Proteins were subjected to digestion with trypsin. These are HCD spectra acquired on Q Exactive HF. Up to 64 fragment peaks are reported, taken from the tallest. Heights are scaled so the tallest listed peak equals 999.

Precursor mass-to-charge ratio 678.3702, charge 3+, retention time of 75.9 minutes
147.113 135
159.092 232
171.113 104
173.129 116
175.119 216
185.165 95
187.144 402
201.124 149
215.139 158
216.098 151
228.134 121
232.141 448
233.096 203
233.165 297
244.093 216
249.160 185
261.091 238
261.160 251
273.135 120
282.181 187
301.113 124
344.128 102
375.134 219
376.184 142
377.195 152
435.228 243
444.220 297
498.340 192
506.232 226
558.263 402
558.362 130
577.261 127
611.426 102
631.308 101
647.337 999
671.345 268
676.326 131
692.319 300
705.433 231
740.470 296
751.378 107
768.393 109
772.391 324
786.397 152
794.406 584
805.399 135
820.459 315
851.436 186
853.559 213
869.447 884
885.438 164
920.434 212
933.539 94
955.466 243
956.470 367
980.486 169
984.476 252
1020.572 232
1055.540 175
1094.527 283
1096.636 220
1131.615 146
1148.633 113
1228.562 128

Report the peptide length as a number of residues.
A total of 18 residues.

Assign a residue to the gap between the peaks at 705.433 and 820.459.
Difference 115.026, in line with aspartate (D) (residue mass 115.027).

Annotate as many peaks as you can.
147.11: y1
187.14: y3^2
558.36: y5
705.43: y6
820.46: y7
933.54: y8
1020.57: y9
1148.63: y10
215.14: b2
786.40: b7
1131.62: y10-NH3
768.39: b7-H2O

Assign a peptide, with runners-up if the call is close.
TLNTLNEVQSLDFGQLLK (99%)
Looks chimeric with: YLDNAVIFIDPTINPDGR, charge 3, m/z 678.35; its peaks: y1 175.12, y2 232.14, y4 444.22, y5 558.26, b5 577.26, y6 671.35, b6 676.33, y7 772.39, y8 869.45, y9 984.48